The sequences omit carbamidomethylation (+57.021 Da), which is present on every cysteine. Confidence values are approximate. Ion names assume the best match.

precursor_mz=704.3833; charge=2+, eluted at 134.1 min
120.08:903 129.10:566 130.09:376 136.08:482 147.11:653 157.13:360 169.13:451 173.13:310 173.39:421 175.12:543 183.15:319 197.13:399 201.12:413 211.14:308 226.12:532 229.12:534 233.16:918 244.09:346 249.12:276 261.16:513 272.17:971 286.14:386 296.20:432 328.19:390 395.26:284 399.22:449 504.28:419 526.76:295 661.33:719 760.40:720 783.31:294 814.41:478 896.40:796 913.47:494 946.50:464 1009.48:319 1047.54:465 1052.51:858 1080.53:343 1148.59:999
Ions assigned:
175.12: y1
272.17: y2
814.41: y7
913.47: y8
Rank 1: [Carbamyl]-GVPVVVAVEQDPR, probability 30%
Neutral mass: 1406.752 Da

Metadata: Conditions of this sample: organism: human gut microbiota; material: fecal microbes (stool). Digestion was done with trypsin. These are HCD spectra acquired on Orbitrap Fusion.